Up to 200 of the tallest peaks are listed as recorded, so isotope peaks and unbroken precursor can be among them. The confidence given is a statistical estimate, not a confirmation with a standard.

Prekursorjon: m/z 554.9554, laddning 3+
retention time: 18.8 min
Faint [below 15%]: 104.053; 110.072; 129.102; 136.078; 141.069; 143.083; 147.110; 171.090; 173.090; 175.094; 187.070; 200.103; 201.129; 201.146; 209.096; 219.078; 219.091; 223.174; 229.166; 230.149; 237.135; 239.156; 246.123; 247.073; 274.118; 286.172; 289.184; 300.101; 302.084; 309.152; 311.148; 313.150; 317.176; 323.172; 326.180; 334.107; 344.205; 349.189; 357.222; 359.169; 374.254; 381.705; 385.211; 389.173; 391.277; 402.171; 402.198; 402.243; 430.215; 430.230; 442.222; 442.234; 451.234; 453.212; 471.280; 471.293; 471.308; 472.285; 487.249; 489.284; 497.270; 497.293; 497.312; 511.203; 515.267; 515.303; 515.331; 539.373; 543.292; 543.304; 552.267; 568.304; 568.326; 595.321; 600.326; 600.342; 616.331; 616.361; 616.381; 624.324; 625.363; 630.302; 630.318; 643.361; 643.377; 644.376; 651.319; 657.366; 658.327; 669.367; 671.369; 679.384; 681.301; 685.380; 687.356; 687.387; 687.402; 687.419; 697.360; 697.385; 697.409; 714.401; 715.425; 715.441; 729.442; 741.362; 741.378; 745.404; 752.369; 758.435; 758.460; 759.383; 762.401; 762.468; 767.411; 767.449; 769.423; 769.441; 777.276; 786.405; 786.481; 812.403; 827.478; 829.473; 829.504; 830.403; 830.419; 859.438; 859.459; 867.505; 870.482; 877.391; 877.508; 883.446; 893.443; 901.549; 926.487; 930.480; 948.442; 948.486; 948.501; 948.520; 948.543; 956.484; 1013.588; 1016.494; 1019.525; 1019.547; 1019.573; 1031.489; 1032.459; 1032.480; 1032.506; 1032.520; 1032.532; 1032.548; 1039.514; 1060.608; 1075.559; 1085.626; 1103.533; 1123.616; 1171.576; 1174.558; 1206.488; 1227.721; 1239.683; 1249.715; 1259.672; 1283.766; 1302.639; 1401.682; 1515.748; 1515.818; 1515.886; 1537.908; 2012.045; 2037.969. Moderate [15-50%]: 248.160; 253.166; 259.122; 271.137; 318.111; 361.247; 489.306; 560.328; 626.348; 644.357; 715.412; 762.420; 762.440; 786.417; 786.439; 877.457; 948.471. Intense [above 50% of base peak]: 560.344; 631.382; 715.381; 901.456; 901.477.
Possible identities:
  LRSWTAADMAAQITK	0.90
Formula: C72H119N21O22S
Backbone bonds with an ion: 13 of 14
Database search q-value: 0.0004
Precursor neutral mass: 1661.844 Da
Residues whose order the peaks leave open: L1-R2
Peaks accounted for: {"104.053": "imm(M)", "129.102": "y1-H2O", "143.083": "internal AA", "147.110": "y1", "173.090": "internal TA", "187.070": "internal AD", "200.103": "internal AQ", "219.078": "internal DM-CO", "230.149": "y2-H2O", "246.123": "internal SW-CO", "247.073": "internal DM", "248.160": "y2", "253.166": "b2-NH3", "271.137": "internal AAQ", "274.118": "internal SW", "318.111": "internal ADM", "349.189": "b6-H2O++", "357.222": "b3", "359.169": "internal WTA", "361.247": "y3", "381.705": "y7++", "385.211": "b7-NH3++", "430.215": "internal RSW", "430.230": "y8-H2O++", "442.222": "b8-H2O++", "451.234": "b8++", "471.293": "y4-H2O", "472.285": "y4-NH3", "489.306": "y4", "515.303": "a4", "543.304": "b4", "552.267": "b10++", "560.344": "y5", "616.361": "a5", "626.348": "b5-H2O", "631.382": "y6", "644.357": "b5", "687.402": "a6", "697.360": "y13++", "697.385": "b6-H2O", "715.381": "b6", "745.404": "y7-NH3", "758.435": "a7", "762.420": "y7", "786.417": "b7", "859.438": "y8-H2O", "877.457": "y8", "883.446": "b8-H2O", "901.456": "b8", "930.480": "y9-H2O", "948.486": "y9", "1019.525": "y10", "1032.506": "b9", "1103.533": "b10", "1174.558": "b11", "1302.639": "b12"}

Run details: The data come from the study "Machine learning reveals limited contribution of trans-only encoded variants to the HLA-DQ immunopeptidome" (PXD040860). The sample was obtained from Homo sapiens. Sample details: run type: fraction series; strain: IHW09060; material: HLA-homozygous B lymphoblastoid cells; medium: RPMI with 15% fetal bovine serum and sodium pyruvate; extract: HLA-DQ-bound peptides (SPVL3 antibody affinity eluate); fraction: RP-HPLC fraction 23. Note that the peptides were measured with no protease digestion. The instrument in this experiment was TripleTOF 5600.